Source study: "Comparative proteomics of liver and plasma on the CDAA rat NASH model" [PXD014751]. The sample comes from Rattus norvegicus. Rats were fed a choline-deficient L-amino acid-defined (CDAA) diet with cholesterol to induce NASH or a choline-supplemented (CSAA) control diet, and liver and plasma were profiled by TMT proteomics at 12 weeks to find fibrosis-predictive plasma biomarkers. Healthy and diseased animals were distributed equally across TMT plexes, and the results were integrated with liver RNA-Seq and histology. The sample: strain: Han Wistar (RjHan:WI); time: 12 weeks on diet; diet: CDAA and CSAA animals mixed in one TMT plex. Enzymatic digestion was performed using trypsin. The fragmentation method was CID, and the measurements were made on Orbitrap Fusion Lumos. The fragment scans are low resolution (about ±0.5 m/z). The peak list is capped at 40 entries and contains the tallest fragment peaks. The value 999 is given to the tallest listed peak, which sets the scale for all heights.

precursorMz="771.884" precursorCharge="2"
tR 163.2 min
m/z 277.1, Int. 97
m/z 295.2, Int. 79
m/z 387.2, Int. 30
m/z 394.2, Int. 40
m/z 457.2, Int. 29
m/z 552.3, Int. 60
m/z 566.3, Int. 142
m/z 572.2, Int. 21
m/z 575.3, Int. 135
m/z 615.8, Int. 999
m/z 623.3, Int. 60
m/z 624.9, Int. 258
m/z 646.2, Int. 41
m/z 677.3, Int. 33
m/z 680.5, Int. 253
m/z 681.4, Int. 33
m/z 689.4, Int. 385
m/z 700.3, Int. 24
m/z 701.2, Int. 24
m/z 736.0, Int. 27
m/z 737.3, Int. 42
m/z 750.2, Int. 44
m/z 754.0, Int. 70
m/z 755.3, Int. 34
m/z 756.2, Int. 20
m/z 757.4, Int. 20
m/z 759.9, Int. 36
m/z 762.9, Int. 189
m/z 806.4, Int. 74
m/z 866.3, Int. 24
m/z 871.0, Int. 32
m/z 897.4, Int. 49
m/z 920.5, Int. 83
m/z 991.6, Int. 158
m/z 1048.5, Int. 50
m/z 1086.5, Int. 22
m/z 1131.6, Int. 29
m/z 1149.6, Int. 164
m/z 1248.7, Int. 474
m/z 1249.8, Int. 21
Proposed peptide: (tmt)-QVGYENAGTVEF
Assignment confidence: high, 99%
Alternative assignments: none found
Molecular formula: C66[13C]4H104N15[15N]O23
Calculated mass: 1541.7565 Da
Share of listed intensity explained: 39%
Backbone bonds with an ion: 8 of 11
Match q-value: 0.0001
Protein: Pyruvate carboxylase, mitochondrial (Pc, P52873)
Residues: 301-312
Taxon: Rattus norvegicus
Peptide ends: one end was not made by the enzyme
Order not shown by the fragments: Q1-V2, G3-Y4, E11-F12
Marked peaks:
295.2  y2+
394.2  y3+
552.3  y5+
623.3  y6+
737.3  y7+
866.3  y8+
1086.5  y10+
457.2  b2+
677.3  b4+
806.4  b5+
920.5  b6+
991.6  b7+
1048.5  b8+
1149.6  b9+
1248.7  b10+
277.1  y2-H2O+
1131.6  b9-H2O+
762.9  precursor-H2O++
1249.8  b10+ M+1